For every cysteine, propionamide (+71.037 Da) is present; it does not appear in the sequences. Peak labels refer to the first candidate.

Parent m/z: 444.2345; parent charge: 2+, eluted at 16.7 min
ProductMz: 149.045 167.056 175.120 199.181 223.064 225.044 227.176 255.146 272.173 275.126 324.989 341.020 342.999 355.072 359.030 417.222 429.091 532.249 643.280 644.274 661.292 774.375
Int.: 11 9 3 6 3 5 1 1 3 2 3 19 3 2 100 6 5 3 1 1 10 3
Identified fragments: 175.120 y1 +R; 417.222 y4 +AGN; 532.249 y5 +N(+0.98); 661.292 y6 +E; 774.375 y7 +I; 227.176 b2 +II; 643.280 y6-18; 199.181 a2
Suggested sequence: IIEN(+0.98)AGNR
Estimated probability: 95%
Mods: deamidation on N4; Precursor mass error: +4.1 ppm; Matched intensity: 16%; Bond coverage: 5 of 7; Observed mass: 886.454 Da; Order not shown by the fragments: A5-N7

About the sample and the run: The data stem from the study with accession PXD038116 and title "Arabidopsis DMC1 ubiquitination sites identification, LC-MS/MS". The study asks how the meiotic recombinase DMC1 of Arabidopsis is ubiquitinated and degraded. Recombinant DMC1 expressed in and purified from E. coli was ubiquitinated in vitro and analysed by LC-MS/MS to map ubiquitinated lysines. Sample conditions: organism: Arabidopsis thaliana; material: recombinant DMC1 protein purified from Escherichia coli; treatment: in vitro ubiquitination assay. Digest: trypsin. For these measurements the instrument was Orbitrap Fusion Lumos.